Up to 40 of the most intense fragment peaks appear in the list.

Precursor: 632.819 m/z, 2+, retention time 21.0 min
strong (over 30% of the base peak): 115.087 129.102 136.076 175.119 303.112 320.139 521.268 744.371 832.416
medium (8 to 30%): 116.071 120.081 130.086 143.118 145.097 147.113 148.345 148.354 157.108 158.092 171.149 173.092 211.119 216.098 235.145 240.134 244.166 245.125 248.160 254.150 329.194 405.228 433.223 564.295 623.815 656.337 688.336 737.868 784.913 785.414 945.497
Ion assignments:
  175.119 y1 +R
  521.268 y5
  832.416 y8 +PVD
  945.497 y9 +I
  320.139 b2 +M(+31.99)R
  433.223 b3 +I
  744.371 b6 +PVD
  157.108 y1-H2O
  158.092 y1-NH3
  245.125 y2-NH3
  303.112 b2-NH3
  405.228 a3
  623.815 precursor-H2O++
Peptide matches:
#1 M(+31.99)RIPVDASTSR | 0.40

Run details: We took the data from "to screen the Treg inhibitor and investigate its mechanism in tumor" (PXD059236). Biological source: Homo sapiens. Conditions of this sample: strain: HEK293T expressing RUNX1-Clu-Myc; genotype: overexpression of RUNX1-Clu-Myc; treatment: MG132 then Lanatoside C; dose: MG132 5 µM; time: MG132 1 h, then Lanatoside C 6 h. The digesting enzyme was trypsin. Mass spectrometer Orbitrap Fusion Lumos, fragmentation HCD.